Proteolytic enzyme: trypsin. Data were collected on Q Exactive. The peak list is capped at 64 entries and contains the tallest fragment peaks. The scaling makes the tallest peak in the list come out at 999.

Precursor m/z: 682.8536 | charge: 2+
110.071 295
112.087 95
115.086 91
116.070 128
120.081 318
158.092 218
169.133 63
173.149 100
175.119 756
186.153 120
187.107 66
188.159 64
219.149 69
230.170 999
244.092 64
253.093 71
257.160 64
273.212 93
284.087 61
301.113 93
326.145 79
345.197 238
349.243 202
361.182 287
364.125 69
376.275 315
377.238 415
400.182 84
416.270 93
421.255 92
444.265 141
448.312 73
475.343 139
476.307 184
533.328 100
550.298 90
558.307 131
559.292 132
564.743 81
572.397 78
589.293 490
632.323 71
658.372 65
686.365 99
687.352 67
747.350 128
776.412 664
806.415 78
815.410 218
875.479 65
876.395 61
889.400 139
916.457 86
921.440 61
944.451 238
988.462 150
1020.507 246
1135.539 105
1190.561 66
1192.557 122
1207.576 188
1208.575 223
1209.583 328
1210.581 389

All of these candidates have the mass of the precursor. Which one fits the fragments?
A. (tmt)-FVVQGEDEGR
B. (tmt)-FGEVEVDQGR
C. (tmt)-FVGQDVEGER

(tmt)-FVGQDVEGER (C).

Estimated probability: 0.99
Fragment matches:
112.09: imm(R-NH3)
120.08: imm(F)
158.09: y(1)-NH3
175.12: y(1)
230.17: cleaved tag
301.11: int. GQD
349.24: a(1)
361.18: y(3)
377.24: b(1)
400.18: int. VGQD
448.31: a(2)
476.31: b(2)
533.33: b(3)
589.29: y(5)
776.41: b(5)
875.48: b(6)
889.40: y(8)
988.46: y(9)